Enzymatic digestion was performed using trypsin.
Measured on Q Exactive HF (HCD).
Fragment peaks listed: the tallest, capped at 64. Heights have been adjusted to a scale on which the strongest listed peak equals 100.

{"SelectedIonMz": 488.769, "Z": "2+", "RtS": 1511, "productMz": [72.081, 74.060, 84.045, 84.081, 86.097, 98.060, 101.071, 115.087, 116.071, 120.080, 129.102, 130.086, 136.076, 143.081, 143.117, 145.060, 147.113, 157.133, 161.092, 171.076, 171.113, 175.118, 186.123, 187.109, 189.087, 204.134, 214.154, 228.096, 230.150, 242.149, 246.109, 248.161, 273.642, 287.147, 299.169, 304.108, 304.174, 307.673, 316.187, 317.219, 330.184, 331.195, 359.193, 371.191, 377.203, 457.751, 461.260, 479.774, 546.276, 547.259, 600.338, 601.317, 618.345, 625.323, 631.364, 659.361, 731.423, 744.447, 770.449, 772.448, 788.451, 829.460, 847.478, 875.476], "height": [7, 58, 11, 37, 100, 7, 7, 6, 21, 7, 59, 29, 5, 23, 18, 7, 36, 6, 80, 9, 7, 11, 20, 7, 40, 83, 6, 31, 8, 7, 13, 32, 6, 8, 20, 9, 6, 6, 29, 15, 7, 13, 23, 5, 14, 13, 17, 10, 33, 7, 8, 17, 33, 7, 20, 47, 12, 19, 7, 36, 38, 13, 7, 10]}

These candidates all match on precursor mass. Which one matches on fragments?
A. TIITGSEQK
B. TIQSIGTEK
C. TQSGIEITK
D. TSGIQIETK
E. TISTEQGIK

Answer: D

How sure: 0.99
Peak assignments: {"Imm-L/I": 86.097, "a2": 161.092, "y1-H2O": 129.102, "a1": 74.060, "b2": 189.087, "y7": 788.451, "Imm-K-NH3": 84.081, "y1": 147.113, "y5": 618.345, "y2": 248.161, "b3-H2O": 228.096, "y1-NH3": 130.086, "b4": 359.193, "int. GIQ": 299.169, "int. GI-CO": 143.117, "y5-NH3": 601.317, "y3": 377.203, "a4": 331.195, "b3": 246.109, "y6": 731.423, "Imm-E-H2O": 84.045, "y8": 875.476, "b2-H2O": 171.076, "b6": 600.338, "y2-H2O": 230.150, "int. IQ": 242.149, "int. SG": 145.060, "y7-H2O": 770.449, "int. GI": 171.113, "Imm-Q": 101.071, "int. IQ-CO": 214.154, "int. QIE": 371.191}
Probably co-isolated: FRQNLLGK/2 at m/z 488.29, with y2 204.134, b2 304.174, y3 317.219, b4 546.276, b5 659.361, b6 772.448